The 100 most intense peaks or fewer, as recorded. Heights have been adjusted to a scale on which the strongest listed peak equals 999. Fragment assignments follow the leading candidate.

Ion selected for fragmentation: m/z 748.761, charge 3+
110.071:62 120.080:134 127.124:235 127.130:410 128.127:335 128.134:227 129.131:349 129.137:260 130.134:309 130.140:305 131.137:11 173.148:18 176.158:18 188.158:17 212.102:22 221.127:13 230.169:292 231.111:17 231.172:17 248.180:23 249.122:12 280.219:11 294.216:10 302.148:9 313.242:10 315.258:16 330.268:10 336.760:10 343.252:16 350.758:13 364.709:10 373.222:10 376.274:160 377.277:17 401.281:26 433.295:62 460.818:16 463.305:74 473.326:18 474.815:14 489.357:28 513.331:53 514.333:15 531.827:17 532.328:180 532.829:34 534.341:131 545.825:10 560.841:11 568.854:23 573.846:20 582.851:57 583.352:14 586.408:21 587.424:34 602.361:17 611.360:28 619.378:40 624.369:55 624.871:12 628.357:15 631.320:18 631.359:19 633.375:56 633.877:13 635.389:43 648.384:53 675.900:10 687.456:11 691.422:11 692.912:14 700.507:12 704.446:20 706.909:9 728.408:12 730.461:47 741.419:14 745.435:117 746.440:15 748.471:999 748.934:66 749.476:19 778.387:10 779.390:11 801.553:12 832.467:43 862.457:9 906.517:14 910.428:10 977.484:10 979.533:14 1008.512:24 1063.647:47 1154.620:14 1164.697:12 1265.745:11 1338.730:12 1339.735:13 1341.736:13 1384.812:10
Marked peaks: 376.274 [y1 +K[TMT6plex]], 433.295 [y2 +G], 534.341 [y3 +T], 648.384 [y4 +N], 745.435 [y5 +P], 373.222 [y5 2+], 832.467 [y6 +S], 979.533 [y7 +F], 587.424 [b1 +[TMT6plex]-K[TMT6plex]], 294.216 [b1 2+], 700.507 [b2 +L], 350.758 [b2 2+], 801.553 [b3 +T], 401.281 [b3 2+], 474.815 [b4 2+ +F], 1063.647 [b5 +D], 532.328 [b5 2+], 1164.697 [b6 +T], 582.851 [b6 2+], 1265.745 [b7 +T], 633.375 [b7 2+], 706.909 [b8 2+ +F], 631.359 [y4-NH3], 728.408 [y5-NH3], 364.709 [y5-NH3 2+], 573.846 [b6-H2O 2+], 624.369 [b7-H2O 2+], 741.419 [b9-H2O 2+], 212.102 [internal PN], 221.127 [internal TF-CO], 231.111 [internal TF-H2O], 249.122 [internal TF], 120.080 [F immonium], 230.169 [intact tag], 127.124 [tag reporter], 127.130 [tag reporter], 128.127 [tag reporter], 128.134 [tag reporter], 129.131 [tag reporter], 129.137 [tag reporter], 130.134 [tag reporter], 130.140 [tag reporter], 131.137 [tag reporter], 231.172 [intact tag M+1], 377.277 [y1 M+1], 532.829 [b5 2+ M+1], 583.352 [b6 2+ M+1], 624.871 [b7-H2O 2+ M+1], 633.877 [b7 2+ M+1], 746.440 [y5 M+1]
Sequence: [TMT6plex]-K[TMT6plex]LTFDTTFSPNTGK[TMT6plex]
P(correct): 0.99
Chemical formula: C94[13C]12H169N20[15N]3O29 | Theoretical neutral mass: 2243.2770 Da | Explained intensity: 68% | Backbone bonds with an ion: 13 of 13 | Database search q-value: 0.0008 | Observed mass: 2243.261 Da | Order not shown by the fragments: none

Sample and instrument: Digestion enzyme: trypsin. Fragmentation = HCD.